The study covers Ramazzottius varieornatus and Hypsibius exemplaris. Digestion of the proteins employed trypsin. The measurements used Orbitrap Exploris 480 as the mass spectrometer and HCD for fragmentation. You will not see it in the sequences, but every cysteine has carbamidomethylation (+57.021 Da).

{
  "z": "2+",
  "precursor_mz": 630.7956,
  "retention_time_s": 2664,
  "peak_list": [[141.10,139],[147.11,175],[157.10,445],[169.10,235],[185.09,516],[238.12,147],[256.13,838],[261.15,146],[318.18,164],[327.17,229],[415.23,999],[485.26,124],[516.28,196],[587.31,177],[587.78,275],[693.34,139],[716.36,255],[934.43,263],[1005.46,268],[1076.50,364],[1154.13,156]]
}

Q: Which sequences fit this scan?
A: SPAAW(diox)EATPGNK
Certainty: 90%

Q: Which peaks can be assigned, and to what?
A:
mz,ion
141.10,int. PA-CO
147.11,y1
157.10,a2
169.10,int. PA
185.09,b2
238.12,b3-H2O
256.13,b3
261.15,y2
318.18,y3
327.17,b4
415.23,y4
516.28,y5
716.36,y7
934.43,y8
1005.46,y9
1076.50,y10

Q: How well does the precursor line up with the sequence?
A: The expected m/z is 630.7964, making the error -1.3 ppm.

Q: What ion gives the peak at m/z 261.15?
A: m/z 261.15 is due to y2, that is, the last 2 residues (NK), charge 1+.

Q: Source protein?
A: Vitellogenin (RvY_01318-1, A0A1D1UN12, Ramazzottius varieornatus), residues 380 to 391.